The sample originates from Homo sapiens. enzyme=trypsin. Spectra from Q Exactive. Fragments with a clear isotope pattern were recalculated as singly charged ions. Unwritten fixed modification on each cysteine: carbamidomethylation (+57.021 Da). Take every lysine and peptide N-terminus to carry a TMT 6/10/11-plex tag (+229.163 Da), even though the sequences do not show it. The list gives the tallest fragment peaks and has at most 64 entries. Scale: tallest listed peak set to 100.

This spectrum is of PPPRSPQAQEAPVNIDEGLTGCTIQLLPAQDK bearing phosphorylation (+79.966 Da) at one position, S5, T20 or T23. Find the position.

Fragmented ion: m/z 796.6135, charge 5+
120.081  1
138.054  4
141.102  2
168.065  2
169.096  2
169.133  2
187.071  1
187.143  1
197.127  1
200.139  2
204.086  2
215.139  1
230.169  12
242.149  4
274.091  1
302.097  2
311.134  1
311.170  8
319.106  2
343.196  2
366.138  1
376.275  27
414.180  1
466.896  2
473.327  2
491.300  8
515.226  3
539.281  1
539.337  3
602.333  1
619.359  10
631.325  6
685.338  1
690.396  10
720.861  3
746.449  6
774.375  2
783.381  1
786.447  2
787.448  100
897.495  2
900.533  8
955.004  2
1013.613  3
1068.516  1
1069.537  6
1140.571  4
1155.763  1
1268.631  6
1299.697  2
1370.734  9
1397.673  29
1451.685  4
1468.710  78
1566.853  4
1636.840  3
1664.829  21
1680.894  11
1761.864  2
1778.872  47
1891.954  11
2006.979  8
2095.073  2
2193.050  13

Ion evidence (b10 at 1397.673, b11 at 1468.710 and b14 at 1778.872) fits S5, not T20. The ion evidence from b10 at 1397.673, b11 at 1468.710 and b14 at 1778.872 matches a modified S5 and not a modification on T23. The peptide is PPPRS[+79.9663]PQAQEAPVNIDEGLTGCTIQLLPAQDK; the site is S5.

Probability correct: 99%
Assigned peaks: 141.102 [internal-AP-CO], 169.096 [internal-AP], 169.133 [internal-PV-CO], 187.071 [internal-EG], 187.143 [internal-LT-CO], 197.127 [internal-PV], 215.139 [internal-LT], 230.169 [tag ion], 242.149 [internal-IQ], 302.097 [internal-DEG], 311.170 [internal-PVN], 319.106 [internal-TGC], 343.196 [internal-TIQ], 376.275 [y1], 491.300 [y2], 539.281 [internal-PVNID], 602.333 [y3-NH3], 619.359 [y3], 690.396 [y4], 746.449 [b5-H3PO4], 774.375 [b12-H2O++], 783.381 [b12++], 787.448 [y5], 897.495 [b15-H3PO4++], 900.533 [y6], 955.004 [b16-H3PO4++], 1013.613 [y7], 1068.516 [b17++], 1069.537 [b7], 1140.571 [b8], 1268.631 [b9], 1299.697 [b10-H3PO4], 1370.734 [b11-H3PO4], 1397.673 [b10], 1451.685 [b11-NH3], 1468.710 [b11], 1566.853 [b13-H3PO4], 1636.840 [a13], 1664.829 [b13], 1680.894 [b14-H3PO4], 1778.872 [b14], 1891.954 [b15], 2006.979 [b16], 2095.073 [b18-H3PO4], 2193.050 [b18]